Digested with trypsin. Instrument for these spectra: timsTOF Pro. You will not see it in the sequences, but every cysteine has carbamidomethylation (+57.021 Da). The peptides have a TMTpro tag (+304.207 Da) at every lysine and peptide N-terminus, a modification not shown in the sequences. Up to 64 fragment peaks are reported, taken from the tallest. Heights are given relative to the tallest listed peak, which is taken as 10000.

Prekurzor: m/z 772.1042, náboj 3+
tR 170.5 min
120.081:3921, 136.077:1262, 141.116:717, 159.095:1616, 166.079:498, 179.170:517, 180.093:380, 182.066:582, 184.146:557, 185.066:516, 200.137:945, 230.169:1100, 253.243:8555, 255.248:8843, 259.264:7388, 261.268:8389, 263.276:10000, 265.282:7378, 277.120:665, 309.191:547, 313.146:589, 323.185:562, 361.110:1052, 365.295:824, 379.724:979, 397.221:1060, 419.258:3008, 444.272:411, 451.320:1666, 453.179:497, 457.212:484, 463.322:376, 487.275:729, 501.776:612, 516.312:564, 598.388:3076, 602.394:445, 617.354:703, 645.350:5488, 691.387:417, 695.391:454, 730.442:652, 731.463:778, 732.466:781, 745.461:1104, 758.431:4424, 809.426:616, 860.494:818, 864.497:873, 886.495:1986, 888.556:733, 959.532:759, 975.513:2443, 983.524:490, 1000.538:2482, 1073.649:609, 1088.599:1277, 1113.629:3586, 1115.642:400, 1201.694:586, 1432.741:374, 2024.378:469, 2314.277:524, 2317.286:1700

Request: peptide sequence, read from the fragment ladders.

The uncharged mass of the precursor at m/z 772.1042 (3+) is 2313.291 Da.

Reading from the C-terminal end, the y series starts at water plus a proton (19.018):
y1 451.320: +432.302 = K(+304.21)
y2 598.388: +147.068 = F
y3 745.461: +147.073 = F
y4 860.494: +115.033 = D
y5 975.513: +115.019 = D
y6 1088.599: +113.086 = L/I
y7 1201.694: +113.095 = L/I
What is left from the last y ion to MH+: 1112.60 = a stretch of undetermined residues

Start at 1.007 (a proton) and follow the b series from the N-terminus:
b1 419.258: +418.251 = N with the terminal +304.21
b2 516.312: +97.054 = P
b3 645.350: +129.038 = E
b4 758.431: +113.081 = L/I
b5 886.495: +128.064 = Q
b6 1000.538: +114.043 = N
b7 1113.629: +113.091 = L/I

We match the spectrum to NPELQNLLLDDFFK, calculated mass 2313.287 Da. Telling L from I takes more than these masses.

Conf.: almost certain
Ions assigned:
m/z 451.320: y1
m/z 598.388: y2
m/z 745.461: y3
m/z 860.494: y4
m/z 975.513: y5
m/z 1088.599: y6
m/z 1201.694: y7
m/z 419.258: b1
m/z 516.312: b2
m/z 645.350: b3
m/z 758.431: b4
m/z 886.495: b5
m/z 1000.538: b6
m/z 1113.629: b7
m/z 983.524: b6-17
m/z 617.354: a3
m/z 730.442: a4
m/z 120.081: imm F